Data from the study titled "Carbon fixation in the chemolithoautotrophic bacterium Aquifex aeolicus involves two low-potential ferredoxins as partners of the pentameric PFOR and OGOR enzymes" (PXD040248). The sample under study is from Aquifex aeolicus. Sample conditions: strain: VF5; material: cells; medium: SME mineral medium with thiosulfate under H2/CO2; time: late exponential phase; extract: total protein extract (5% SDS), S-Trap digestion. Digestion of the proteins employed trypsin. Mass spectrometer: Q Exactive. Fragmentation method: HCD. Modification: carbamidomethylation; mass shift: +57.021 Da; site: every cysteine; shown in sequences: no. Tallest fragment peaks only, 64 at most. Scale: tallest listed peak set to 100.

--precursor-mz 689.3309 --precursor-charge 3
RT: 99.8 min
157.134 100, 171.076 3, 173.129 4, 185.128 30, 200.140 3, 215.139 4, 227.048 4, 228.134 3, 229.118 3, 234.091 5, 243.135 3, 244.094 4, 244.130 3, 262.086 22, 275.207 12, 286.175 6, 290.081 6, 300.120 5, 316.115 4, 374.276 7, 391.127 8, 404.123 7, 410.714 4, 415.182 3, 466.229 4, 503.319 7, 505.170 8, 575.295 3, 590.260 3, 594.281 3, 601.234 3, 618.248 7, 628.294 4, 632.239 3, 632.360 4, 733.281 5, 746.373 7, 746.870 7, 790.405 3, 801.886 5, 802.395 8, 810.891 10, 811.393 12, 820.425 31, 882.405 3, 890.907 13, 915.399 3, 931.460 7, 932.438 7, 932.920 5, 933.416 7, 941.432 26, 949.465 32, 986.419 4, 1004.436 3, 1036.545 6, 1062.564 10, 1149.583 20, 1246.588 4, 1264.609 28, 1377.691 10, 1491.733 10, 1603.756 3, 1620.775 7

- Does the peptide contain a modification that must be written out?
  No, none.

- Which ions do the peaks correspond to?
  275.207 y2+ +KK, 374.276 y3+ +V, 503.319 y4+ +E, 632.360 y5+ +E, 820.425 y7+ +MG, 410.714 y7++, 949.465 y8+ +E, 1149.583 y10+ +SL, 575.295 y10++, 1264.609 y11+ +D, 1377.691 y12+ +L, 1491.733 y13+ +N, 746.373 y13++, 1620.775 y14+ +E, 810.891 y14++, 890.907 y15++ +C, 941.432 y16++ +T, 185.128 b2+ +AI, 286.175 b3+ +T, 1004.436 b9+, 931.460 y8-H2O+, 932.438 y8-NH3+, 466.229 y8-H2O++, 1246.588 y11-H2O+, 1603.756 y14-NH3+, 801.886 y14-H2O++, 932.920 y16-NH3++, 986.419 b9-H2O+, 157.134 a2+, 200.140 internal NL-CO, 215.139 internal IT, 228.134 internal NL, 229.118 internal LD, 234.091 internal TC-CO, 243.135 internal LE, 244.094 internal EN, 262.086 internal TC, 290.081 internal CE, 316.115 internal GEE, 391.127 internal TCE, 404.123 internal CEN, 415.182 internal GEEV, 505.170 internal TCEN, 746.870 y13++ M+1, 802.395 y14-H2O++ M+1, 811.393 y14++ M+1, 933.416 y16-NH3++ M+1

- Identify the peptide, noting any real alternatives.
  AITCENLDSLEMGEEVKK
Certainty: 0.99

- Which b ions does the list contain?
  b2, b3 and b9.

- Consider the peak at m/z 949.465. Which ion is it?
  The m/z 949.465 peak is y8+, meaning the last 8 residues (EMGEEVKK), charge 1+.

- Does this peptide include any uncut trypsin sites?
  Cleavage was missed after K17, for a total of 1.

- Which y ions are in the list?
  y2, y3, y4, y5, y7, y8, y10, y11, y12, y13, y14, y15 and y16.